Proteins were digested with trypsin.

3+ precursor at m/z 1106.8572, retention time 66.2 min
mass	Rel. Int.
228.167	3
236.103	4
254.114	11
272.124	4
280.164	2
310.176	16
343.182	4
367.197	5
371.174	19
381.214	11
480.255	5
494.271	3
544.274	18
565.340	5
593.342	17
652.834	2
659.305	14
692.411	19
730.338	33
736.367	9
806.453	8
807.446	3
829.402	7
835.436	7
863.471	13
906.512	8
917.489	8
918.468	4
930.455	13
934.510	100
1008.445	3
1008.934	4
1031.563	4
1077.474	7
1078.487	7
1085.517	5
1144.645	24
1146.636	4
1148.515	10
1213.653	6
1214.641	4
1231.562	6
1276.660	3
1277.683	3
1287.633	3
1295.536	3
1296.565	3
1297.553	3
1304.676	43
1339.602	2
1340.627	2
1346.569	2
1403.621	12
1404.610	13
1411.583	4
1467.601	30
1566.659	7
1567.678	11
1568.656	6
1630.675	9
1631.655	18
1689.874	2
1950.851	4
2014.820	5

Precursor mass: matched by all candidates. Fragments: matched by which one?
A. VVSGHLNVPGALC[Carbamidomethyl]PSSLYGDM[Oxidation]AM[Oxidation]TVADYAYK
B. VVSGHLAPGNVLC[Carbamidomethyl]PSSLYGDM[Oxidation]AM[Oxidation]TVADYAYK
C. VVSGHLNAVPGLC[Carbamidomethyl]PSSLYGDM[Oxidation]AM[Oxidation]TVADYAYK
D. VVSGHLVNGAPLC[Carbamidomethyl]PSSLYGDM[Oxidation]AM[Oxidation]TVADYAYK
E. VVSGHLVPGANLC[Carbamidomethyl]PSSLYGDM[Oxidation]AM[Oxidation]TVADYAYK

D, namely VVSGHLVNGAPLC[Carbamidomethyl]PSSLYGDM[Oxidation]AM[Oxidation]TVADYAYK.

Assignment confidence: 99%
Matched peaks:
* 310.176 = y2
* 381.214 = y3
* 544.274 = y4
* 659.305 = y5
* 730.338 = y6
* 829.402 = y7
* 930.455 = y8
* 1077.474 = y9
* 1148.515 = y10
* 1467.601 = y13
* 1630.675 = y14
* 480.255 = b5
* 593.342 = b6
* 692.411 = b7
* 806.453 = b8
* 863.471 = b9
* 934.510 = b10
* 1031.563 = b11
* 1144.645 = b12
* 1304.676 = b13
* 652.834 = b13²⁺
* 1231.562 = y11-CH4SO
* 1403.621 = y13-CH4SO
* 917.489 = b10-NH3
* 1287.633 = b13-NH3
* 736.367 = b15-NH3²⁺
* 906.512 = a10
* 1085.517 = parent-CH4SO³⁺
* 254.114 = internal PSS-H2O
* 272.124 = internal PSS
* 371.174 = internal PLC[Carbamidomethyl]